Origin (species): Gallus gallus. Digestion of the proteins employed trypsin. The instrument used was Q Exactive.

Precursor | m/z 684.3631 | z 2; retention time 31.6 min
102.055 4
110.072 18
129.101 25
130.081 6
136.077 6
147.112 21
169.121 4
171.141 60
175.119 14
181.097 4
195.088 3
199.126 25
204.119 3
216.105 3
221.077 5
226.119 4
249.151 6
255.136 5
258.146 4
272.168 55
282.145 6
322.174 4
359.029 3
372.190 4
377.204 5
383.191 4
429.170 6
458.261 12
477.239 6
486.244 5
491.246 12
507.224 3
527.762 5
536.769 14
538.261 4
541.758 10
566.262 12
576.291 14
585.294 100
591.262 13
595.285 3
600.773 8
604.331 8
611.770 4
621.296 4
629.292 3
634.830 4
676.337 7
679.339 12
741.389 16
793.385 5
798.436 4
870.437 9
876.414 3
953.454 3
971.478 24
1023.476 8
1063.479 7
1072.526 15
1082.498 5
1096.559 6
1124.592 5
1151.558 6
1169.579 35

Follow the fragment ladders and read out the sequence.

The 2+ precursor at m/z 684.3631 corresponds to a neutral mass of 1366.712 Da.

y fragments, read from the C-terminus, starting with one water and one proton (19.018):
y1 147.112: +128.094 = K
y3 377.204: +230.092 = a gap that fits E + T, or M + V (order open)
y4 491.246: +114.042 = N
y5 604.331: +113.085 = L/I
y6 741.389: +137.058 = H
y7 870.437: +129.048 = E
y8 971.478: +101.041 = T
y9 1072.526: +101.048 = T
y10 1169.579: +97.053 = P
Whole peptide (MH+) minus the last y ion: 198.14 = perhaps V + V

Result: [198.14]PTTEHLN[230.092]K, incomplete where a mass is shown. I and L are not distinguished.

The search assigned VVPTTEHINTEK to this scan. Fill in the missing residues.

198.14: VV, 198.137 by calculation
230.092: TE, 230.090 by calculation
Calculated mass 1366.709 Da; observed 1366.712 Da.

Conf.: confident
Fragment ions: y1 = 147.112, y3 = 377.204, y4 = 491.246, y5 = 604.331, y6 = 741.389, y7 = 870.437, y8 = 971.478, y8++ = 486.244, y9 = 1072.526, y9++ = 536.769, y10 = 1169.579, y10++ = 585.294, y11++ = 634.830, y1-H2O = 129.101, y2-H2O = 258.146, y8-H2O++ = 477.239, y9-H2O++ = 527.762, y10-H2O++ = 576.291, internal-PTTEHI = 679.339, imm(E) = 102.055, imm(H) = 110.072